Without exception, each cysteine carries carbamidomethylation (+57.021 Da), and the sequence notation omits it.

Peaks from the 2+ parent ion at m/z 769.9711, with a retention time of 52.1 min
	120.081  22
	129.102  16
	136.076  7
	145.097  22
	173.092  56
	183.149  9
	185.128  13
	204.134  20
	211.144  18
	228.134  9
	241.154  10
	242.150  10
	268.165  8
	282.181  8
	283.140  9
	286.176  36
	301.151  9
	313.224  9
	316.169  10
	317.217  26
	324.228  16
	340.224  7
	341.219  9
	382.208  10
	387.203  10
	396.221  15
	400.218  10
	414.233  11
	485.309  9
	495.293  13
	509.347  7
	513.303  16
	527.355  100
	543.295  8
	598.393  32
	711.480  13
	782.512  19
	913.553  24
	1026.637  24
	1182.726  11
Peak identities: 204.134 is y2 | 317.217 is y3 | 527.355 is y5 | 598.393 is y6 | 711.480 is y7 | 782.512 is y8 | 913.553 is y9 | 1026.637 is y10 | 1182.726 is y12 | 173.092 is b2 | 286.176 is b3 | 414.233 is b5 | 513.303 is b6 | 129.102 is y1-H2O | 268.165 is b3-H2O | 396.221 is b5-H2O | 495.293 is b6-H2O | 145.097 is a2 | 485.309 is a6 | 183.149 is internal PL-CO | 185.128 is internal AL | 211.144 is internal PL | 228.134 is internal AGV | 242.150 is internal LAG | 282.181 is internal LAP | 316.169 is internal IMA | 324.228 is internal PLL | 341.219 is internal LAGV | 387.203 is internal MALA
Possible peptides:
#1 TALAGVIMALAPLLGK, 0.99
Formula: C71H127N17O18S
Theoretical neutral mass: 1537.9266 Da
Error: +0.7 ppm
Explained intensity: 84%
Bond coverage: 12 of 15
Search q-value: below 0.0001
Organism: Echinococcus multilocularis
Observed mass: 1537.928 Da

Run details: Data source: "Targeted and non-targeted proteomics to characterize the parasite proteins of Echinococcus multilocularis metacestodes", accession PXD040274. Sampled organism(s): Echinococcus multilocularis. Sample details: material: metacestode vesicle tissue; method: nanoLC C18, Q Exactive, data-dependent label-free. The protease used was trypsin. Ions fragmented via HCD.